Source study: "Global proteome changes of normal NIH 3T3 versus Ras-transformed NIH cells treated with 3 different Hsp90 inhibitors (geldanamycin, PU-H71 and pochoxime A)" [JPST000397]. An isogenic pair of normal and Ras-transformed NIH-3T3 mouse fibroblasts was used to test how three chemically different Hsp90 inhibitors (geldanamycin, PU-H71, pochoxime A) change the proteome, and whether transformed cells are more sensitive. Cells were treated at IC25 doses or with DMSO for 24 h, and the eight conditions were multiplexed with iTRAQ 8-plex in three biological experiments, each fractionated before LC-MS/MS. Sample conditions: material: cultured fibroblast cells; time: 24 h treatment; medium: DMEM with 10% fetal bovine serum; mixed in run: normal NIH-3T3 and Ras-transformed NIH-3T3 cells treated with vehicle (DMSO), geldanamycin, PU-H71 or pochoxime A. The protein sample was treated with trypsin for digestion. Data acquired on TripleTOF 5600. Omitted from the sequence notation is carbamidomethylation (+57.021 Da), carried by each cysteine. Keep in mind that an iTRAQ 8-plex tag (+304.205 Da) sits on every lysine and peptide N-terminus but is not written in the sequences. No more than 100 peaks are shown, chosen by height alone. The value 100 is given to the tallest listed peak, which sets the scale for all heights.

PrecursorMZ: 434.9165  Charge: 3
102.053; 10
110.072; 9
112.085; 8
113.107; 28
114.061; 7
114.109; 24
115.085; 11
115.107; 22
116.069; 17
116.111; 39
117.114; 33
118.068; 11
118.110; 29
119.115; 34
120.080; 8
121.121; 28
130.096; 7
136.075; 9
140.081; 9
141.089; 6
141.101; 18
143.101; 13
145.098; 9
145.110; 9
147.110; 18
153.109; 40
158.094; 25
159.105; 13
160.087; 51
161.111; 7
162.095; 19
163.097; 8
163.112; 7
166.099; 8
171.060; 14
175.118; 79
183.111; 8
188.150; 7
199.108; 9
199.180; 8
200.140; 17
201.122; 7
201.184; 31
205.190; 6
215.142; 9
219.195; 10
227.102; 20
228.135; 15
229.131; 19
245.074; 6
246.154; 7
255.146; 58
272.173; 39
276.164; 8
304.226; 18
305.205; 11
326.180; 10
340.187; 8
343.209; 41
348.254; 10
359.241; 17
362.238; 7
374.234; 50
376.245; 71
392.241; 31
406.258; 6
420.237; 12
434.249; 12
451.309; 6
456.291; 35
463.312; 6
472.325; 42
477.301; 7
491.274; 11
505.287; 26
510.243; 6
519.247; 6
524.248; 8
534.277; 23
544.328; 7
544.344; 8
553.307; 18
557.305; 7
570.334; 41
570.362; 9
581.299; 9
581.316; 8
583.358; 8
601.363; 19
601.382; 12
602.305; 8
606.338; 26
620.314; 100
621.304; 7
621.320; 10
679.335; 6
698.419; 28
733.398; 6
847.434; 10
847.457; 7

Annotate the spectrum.
175.118 is y1 +R; 272.173 is y2 +P; 343.209 is y3 +A; 456.291 is y4 +I; 570.334 is y5 +N; 376.245 is b1 +A; 505.287 is b2 +E; 620.314 is b3 +D; 733.398 is b4 +L; 847.457 is b5 +N; 158.094 is y1-NH3; 255.146 is y2-NH3; 326.180 is y3-NH3; 553.307 is y5-NH3; 602.305 is b3-H2O; 348.254 is a1; 477.301 is a2; 102.053 is E immonium; 112.085 is R-NH3 immonium; 113.107 is reporter; 114.109 is reporter; 115.107 is reporter; 116.111 is reporter; 117.114 is reporter; 118.110 is reporter; 119.115 is reporter; 121.121 is reporter; 621.320 is b3 13C

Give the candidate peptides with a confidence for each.
AEDLNIAPR, near certain, 99%

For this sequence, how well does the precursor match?
Since the calculated m/z is 434.9155, the error works out to +2.3 ppm.

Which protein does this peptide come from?
2-aminoethanethiol dioxygenase (Ado, Q6PDY2), residues 51 to 59.